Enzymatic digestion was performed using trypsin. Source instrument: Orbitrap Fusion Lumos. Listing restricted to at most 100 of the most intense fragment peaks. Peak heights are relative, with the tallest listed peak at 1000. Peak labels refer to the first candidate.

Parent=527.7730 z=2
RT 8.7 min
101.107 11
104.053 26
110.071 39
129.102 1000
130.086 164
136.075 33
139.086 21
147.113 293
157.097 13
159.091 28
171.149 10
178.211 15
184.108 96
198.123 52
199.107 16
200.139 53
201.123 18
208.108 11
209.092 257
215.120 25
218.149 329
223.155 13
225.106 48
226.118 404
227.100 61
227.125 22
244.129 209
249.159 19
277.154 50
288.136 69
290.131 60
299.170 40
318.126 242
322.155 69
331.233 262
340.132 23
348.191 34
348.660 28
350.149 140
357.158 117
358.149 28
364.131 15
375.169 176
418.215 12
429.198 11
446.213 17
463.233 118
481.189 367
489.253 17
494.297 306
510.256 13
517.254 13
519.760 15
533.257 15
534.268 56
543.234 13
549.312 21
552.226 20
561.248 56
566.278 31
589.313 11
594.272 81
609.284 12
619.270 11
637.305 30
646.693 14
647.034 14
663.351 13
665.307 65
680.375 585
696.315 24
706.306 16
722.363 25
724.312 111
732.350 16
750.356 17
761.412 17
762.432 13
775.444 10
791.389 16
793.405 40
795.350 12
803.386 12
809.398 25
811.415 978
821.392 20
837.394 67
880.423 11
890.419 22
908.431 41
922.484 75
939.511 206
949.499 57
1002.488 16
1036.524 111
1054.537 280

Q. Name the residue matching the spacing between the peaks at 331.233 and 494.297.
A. The gap comes to 163.064. The residue that fits is tyrosine (Y), residue mass 163.063.

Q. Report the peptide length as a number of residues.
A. The peptide has 8 residues.

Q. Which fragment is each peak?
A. 147.113 [y1 +K] | 218.149 [y2 +A] | 331.233 [y3 +L] | 494.297 [y4 +Y] | 680.375 [y5 +W] | 811.415 [y6 +M] | 939.511 [y7 +K] | 244.129 [b2 +DK] | 375.169 [b3 +M] | 561.248 [b4 +W] | 724.312 [b5 +Y] | 837.394 [b6 +L] | 908.431 [b7 +A] | 129.102 [y1-H2O] | 130.086 [y1-NH3] | 200.139 [y2-H2O] | 201.123 [y2-NH3] | 663.351 [y5-NH3] | 922.484 [y7-NH3] | 226.118 [b2-H2O] | 227.100 [b2-NH3] | 357.158 [b3-H2O] | 543.234 [b4-H2O] | 706.306 [b5-H2O] | 890.419 [b7-H2O] | 533.257 [a4] | 696.315 [a5] | 809.398 [a6] | 1054.537 [parent] | 249.159 [internal YL-CO] | 277.154 [internal YL] | 290.131 [internal MW-CO] | 318.126 [internal MW] | 322.155 [internal WY-CO] | 348.191 [internal YLA] | 350.149 [internal WY] | 463.233 [internal WYL] | 481.189 [internal MWY] | 534.268 [internal WYLA] | 594.272 [internal MWYL] | 609.284 [internal KMWY] | 101.107 [K immonium] | 104.053 [M immonium] | 136.075 [Y immonium] | 159.091 [W immonium]

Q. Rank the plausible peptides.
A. DKMWYLAK (confidence 0.99)

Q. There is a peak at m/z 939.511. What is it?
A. You are looking at y7 at m/z 939.511, which corresponds to the last 7 residues (KMWYLAK), charge 1+.